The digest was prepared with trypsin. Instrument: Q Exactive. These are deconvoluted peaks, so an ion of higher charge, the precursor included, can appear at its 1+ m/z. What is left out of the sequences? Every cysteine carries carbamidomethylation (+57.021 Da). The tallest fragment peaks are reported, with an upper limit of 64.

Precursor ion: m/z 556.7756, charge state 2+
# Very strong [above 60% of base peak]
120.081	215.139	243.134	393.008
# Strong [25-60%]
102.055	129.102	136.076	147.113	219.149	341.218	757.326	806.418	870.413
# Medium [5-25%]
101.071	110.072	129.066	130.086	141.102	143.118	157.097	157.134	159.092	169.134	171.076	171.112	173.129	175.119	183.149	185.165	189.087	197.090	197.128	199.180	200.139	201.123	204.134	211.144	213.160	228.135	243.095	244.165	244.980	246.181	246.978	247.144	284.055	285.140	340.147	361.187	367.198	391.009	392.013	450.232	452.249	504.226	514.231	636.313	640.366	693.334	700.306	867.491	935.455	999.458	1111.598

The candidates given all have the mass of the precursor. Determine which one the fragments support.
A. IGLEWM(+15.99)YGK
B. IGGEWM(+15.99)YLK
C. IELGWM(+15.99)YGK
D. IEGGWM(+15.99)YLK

IELGWM(+15.99)YGK, listed as C. Matched b and y ions stand at 7 for A, 4 for B, 9 for C and 4 for D.

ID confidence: 99%
Labelled peaks:
147.113 → y_1
204.134 → y_2
367.198 → y_3
514.231 → y_4
700.306 → y_5
757.326 → y_6
870.413 → y_7
999.458 → y_8
243.134 → b_2
129.102 → y_1-H2O
130.086 → y_1-NH3
450.232 → y_4-CH4SO
636.313 → y_5-CH4SO
693.334 → y_6-CH4SO
806.418 → y_7-CH4SO
935.455 → y_8-CH4SO
215.139 → a_2
504.226 → internal LGWM(+15.99)
102.055 → Imm-E
136.076 → Imm-Y
159.092 → Imm-W